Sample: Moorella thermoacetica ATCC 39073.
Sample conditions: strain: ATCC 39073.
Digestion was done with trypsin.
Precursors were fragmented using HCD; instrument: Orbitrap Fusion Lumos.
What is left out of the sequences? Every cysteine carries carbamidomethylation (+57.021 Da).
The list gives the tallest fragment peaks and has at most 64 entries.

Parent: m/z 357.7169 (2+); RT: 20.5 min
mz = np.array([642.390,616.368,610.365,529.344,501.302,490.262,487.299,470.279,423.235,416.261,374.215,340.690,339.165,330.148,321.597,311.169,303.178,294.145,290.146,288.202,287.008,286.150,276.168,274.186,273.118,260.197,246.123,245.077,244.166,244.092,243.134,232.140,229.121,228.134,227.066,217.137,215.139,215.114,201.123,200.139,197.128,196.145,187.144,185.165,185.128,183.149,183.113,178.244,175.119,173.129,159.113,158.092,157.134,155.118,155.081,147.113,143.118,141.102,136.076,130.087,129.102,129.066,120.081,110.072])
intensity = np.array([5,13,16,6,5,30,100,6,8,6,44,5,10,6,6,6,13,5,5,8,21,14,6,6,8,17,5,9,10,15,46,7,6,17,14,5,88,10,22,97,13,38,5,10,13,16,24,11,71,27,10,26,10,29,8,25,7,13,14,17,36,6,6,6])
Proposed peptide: NILAAGR (0.99)
Modifications: none | Molecular formula: C30H55N11O9 | Calculated mass: 713.4184 Da | Matched intensity: 34% | Bond coverage: 5 of 6 | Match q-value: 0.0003 | Measured neutral mass: 713.419 Da | Residues the ladder does not order: N1-I2
Fragment assignments:
| m/z | ion |
|---|---|
| 158.092 | y1-NH3 |
| 175.119 | y1 |
| 200.139 | a2 |
| 215.114 | y2-NH3 |
| 228.134 | b2 |
| 232.140 | y2 |
| 286.150 | y3-NH3 |
| 303.178 | y3 |
| 374.215 | y4 |
| 487.299 | y5 |